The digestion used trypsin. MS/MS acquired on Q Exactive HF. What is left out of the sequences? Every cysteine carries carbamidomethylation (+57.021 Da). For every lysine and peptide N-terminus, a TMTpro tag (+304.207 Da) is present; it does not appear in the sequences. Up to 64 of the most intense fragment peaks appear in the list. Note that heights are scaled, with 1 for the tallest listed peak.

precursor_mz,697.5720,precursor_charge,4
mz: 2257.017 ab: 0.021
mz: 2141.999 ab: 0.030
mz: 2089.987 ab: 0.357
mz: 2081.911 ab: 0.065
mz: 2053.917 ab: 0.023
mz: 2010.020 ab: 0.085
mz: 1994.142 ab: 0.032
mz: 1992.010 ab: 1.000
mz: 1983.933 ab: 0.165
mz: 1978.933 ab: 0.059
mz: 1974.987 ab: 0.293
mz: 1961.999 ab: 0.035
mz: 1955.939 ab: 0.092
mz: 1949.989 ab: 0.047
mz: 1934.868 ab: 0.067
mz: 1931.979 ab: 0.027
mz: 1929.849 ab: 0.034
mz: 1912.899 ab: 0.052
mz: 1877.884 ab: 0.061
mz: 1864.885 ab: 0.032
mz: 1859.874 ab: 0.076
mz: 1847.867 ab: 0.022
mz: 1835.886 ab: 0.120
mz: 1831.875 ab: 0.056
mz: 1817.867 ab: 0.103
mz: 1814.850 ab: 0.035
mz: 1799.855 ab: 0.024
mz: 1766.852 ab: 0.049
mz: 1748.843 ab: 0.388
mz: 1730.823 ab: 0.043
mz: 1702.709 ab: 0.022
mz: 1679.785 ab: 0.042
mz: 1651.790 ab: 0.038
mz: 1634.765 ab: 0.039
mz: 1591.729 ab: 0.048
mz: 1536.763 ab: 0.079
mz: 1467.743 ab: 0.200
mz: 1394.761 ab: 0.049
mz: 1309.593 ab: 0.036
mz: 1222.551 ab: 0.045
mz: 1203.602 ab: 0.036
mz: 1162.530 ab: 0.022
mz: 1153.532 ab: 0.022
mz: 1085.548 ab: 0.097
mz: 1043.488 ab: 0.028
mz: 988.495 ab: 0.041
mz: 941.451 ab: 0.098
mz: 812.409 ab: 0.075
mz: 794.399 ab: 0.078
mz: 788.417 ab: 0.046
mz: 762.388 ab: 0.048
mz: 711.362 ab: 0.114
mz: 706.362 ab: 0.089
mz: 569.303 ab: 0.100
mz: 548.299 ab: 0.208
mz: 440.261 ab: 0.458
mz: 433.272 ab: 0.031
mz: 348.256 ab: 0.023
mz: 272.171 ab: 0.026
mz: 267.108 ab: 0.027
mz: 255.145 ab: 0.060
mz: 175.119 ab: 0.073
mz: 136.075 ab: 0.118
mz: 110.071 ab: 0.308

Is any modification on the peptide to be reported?
Yes, the peptide is modified: phosphorylation on S9.

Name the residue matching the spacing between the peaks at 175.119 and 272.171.
The distance between the peaks is 97.052, which fits the residue mass of proline (P), 97.053.

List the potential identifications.
GADYTEPDS[Phospho]PREPPGGAHEPAPR, probability 0.99

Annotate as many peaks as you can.
110.07 is H immonium | 136.08 is Y immonium | 175.12 is y1+ | 255.15 is y2-NH3+ | 267.11 is internal HE | 272.17 is y2+ | 433.27 is b2+ | 440.26 is y4+ | 548.30 is b3+ | 569.30 is y5+ | 706.36 is y6+ | 711.36 is b4+ | 794.40 is b5-H2O+ | 812.41 is b5+ | 941.45 is b6+ | 988.50 is y10+ | 1085.55 is y11+ | 1153.53 is b8+ | 1222.55 is b9-H3PO4+ | 1467.74 is y14+ | 1536.76 is y15-H3PO4+ | 1651.79 is y16-H3PO4+ | 1748.84 is y17-H3PO4+ | 1877.88 is y18-H3PO4+ | 1912.90 is b16-H3PO4+ | 1978.93 is y19-H3PO4+ | 1983.93 is b17-H3PO4+ | 2053.92 is a17+ | 2081.91 is b17+ | 2142.00 is y20-H3PO4+ | 2257.02 is y21-H3PO4+

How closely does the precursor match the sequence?
The calculated m/z comes out at 697.5728, for an error of -1.2 ppm.